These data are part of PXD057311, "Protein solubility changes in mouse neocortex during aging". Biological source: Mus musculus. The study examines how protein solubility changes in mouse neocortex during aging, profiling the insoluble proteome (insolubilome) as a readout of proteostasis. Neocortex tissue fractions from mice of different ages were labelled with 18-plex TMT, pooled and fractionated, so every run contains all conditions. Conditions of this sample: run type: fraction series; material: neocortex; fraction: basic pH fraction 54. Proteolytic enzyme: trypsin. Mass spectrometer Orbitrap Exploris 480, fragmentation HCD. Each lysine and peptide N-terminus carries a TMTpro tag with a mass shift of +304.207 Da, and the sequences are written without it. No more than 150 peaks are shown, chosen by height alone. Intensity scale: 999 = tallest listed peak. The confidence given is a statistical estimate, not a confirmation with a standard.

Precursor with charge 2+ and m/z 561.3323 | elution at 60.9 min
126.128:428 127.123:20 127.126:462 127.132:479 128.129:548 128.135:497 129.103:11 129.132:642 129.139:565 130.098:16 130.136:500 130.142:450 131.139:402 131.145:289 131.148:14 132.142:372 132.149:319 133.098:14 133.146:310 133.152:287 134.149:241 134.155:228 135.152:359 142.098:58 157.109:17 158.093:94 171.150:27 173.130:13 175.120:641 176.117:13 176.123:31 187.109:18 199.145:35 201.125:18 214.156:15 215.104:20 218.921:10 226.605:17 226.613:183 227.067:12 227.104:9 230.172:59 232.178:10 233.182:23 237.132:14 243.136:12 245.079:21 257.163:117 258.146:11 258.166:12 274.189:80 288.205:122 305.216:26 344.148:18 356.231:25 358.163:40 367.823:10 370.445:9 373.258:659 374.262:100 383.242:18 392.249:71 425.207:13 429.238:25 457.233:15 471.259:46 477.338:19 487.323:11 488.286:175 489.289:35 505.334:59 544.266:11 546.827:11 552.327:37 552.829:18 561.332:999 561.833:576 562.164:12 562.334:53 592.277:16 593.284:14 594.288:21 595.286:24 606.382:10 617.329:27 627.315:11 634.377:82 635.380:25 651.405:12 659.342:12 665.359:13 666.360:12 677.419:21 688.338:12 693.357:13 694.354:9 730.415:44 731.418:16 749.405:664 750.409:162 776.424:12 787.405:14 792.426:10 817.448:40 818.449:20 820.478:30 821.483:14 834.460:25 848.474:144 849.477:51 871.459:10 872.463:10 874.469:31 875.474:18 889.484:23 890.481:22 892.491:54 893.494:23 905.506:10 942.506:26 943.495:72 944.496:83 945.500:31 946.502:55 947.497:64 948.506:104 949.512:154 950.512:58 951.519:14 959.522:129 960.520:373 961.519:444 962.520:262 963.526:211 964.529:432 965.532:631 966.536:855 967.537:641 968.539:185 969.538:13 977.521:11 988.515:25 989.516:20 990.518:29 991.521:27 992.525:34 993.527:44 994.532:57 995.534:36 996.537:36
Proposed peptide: SLEDVVR (0.99)
Chemical formula: C42[13C]7H85N11[15N]2O16; Monoisotopic mass: 1120.6413 Da; Error: +7.8 ppm; Intensity explained: 66%; Cleavages seen: 6 of 6; Organism: Mus musculus; Precursor neutral mass: 1120.650 Da; Residues whose order the peaks leave open: none
Explained peaks:
175.12: y1
274.19: y2
373.26: y3
488.29: y4
617.33: y5
730.42: y6
392.25: b1
505.33: b2
634.38: b3
749.41: b4
848.47: b5
157.11: y1-H2O
158.09: y1-NH3
257.16: y2-NH3
356.23: y3-NH3
471.26: y4-NH3
487.32: b2-H2O
477.34: a2
606.38: a3
820.48: a5
552.33: precursor-H2O 2+
561.33: precursor 2+
344.15: int EDV
358.16: int LED
457.23: int LEDV
305.22: whole tag
126.13: reporter ion
127.12: reporter ion
127.13: reporter ion
127.13: reporter ion
128.13: reporter ion
128.14: reporter ion
129.13: reporter ion
129.14: reporter ion
130.14: reporter ion
130.14: reporter ion
131.14: reporter ion
131.15: reporter ion
131.15: reporter ion
132.14: reporter ion
132.15: reporter ion
133.15: reporter ion
133.15: reporter ion
134.15: reporter ion
134.16: reporter ion
135.15: reporter ion
176.12: y1 13C
258.17: y2-NH3 13C
374.26: y3 13C
489.29: y4 13C
552.83: precursor-H2O 2+ 13C
561.83: precursor 2+ 13C
562.33: precursor 2+ 13C2
635.38: b3 13C
731.42: y6 13C
750.41: b4 13C
821.48: a5 13C
849.48: b5 13C